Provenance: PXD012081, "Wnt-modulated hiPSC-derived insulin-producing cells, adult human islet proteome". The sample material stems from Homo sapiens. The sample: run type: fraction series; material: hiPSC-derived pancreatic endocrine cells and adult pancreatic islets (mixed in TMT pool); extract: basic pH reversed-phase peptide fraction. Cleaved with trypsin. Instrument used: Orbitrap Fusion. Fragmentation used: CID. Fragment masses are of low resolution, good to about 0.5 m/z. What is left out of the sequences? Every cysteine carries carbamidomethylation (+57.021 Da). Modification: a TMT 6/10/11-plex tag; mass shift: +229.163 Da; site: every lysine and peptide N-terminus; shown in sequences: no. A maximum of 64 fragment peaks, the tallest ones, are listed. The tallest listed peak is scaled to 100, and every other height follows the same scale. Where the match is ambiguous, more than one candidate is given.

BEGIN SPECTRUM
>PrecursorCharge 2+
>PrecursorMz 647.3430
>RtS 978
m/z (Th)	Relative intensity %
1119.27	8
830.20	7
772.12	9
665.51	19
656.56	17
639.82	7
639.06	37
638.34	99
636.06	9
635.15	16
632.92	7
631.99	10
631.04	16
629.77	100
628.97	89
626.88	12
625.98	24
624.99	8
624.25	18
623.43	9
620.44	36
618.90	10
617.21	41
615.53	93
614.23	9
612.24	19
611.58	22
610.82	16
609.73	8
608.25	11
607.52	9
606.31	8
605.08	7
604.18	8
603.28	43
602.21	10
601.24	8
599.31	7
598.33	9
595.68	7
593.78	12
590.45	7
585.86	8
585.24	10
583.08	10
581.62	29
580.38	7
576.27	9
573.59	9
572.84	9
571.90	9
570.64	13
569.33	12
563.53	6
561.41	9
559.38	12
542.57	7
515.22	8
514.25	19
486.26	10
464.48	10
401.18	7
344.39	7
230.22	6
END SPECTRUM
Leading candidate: REEGEAFAR [weak, 50%]
Neutral mass: 1292.671 Da
Matched peaks: precursor-H2O²⁺ at 638.34 | y4 at 464.48 | y5-NH3 at 576.27 | b5 at 830.20